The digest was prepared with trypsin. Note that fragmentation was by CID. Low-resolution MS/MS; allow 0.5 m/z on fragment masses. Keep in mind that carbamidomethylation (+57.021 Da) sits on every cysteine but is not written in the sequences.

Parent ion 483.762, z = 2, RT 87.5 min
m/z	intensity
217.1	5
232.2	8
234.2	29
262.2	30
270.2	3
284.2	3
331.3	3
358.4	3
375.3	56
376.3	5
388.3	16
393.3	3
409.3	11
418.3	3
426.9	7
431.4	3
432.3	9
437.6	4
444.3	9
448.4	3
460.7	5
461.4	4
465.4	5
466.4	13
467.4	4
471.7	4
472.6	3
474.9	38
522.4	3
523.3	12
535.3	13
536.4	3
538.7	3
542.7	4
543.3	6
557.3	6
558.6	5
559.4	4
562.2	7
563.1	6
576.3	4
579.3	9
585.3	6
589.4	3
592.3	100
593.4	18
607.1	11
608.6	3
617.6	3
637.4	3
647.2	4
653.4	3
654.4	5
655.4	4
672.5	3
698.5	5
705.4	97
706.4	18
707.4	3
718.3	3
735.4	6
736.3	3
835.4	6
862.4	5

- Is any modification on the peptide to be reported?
  No.

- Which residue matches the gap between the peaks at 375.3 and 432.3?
  The residue mass of glycine (G) is 57.0, which matches the gap of 57.0.

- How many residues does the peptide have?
  A total of 9 residues.

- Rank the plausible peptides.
  #1 NFIGFGVGR: 0.99

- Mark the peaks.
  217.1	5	unassigned
232.2	8	y2
234.2	29	a2
262.2	30	b2
270.2	3	unassigned
284.2	3	unassigned
331.3	3	y3
358.4	3	unassigned
375.3	56	b3
376.3	5	b3 isotope
388.3	16	y4
393.3	3	unassigned
409.3	11	unassigned
418.3	3	unassigned
426.9	7	unassigned
431.4	3	unassigned
432.3	9	b4
437.6	4	unassigned
444.3	9	unassigned
448.4	3	unassigned
460.7	5	unassigned
461.4	4	unassigned
465.4	5	unassigned
466.4	13	unassigned
467.4	4	unassigned
471.7	4	unassigned
472.6	3	unassigned
474.9	38	precursor-H2O^2
522.4	3	unassigned
523.3	12	unassigned
535.3	13	y5
536.4	3	y5 isotope
538.7	3	unassigned
542.7	4	unassigned
543.3	6	unassigned
557.3	6	unassigned
558.6	5	unassigned
559.4	4	unassigned
562.2	7	unassigned
563.1	6	unassigned
576.3	4	unassigned
579.3	9	b5
585.3	6	unassigned
589.4	3	unassigned
592.3	100	y6
593.4	18	y6 isotope
607.1	11	unassigned
608.6	3	unassigned
617.6	3	unassigned
637.4	3	unassigned
647.2	4	unassigned
653.4	3	unassigned
654.4	5	unassigned
655.4	4	unassigned
672.5	3	unassigned
698.5	5	unassigned
705.4	97	y7
706.4	18	y7 isotope
707.4	3	unassigned
718.3	3	b7-NH3
735.4	6	b7
736.3	3	b7 isotope
835.4	6	unassigned
862.4	5	unassigned

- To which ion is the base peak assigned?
  The peak at m/z 592.3 is y6: the last 6 residues (GFGVGR), charge 1+.

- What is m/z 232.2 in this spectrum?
  m/z 232.2 corresponds to y2, i.e. the last 2 residues (GR), charge 1+.

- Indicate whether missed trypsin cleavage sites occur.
  No missed sites.

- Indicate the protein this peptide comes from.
  Cytochrome P450 2D14 (CGI_10014162, K1Q9W0), residues 457 to 465; the same sequence is also encoded elsewhere (other genes: 8).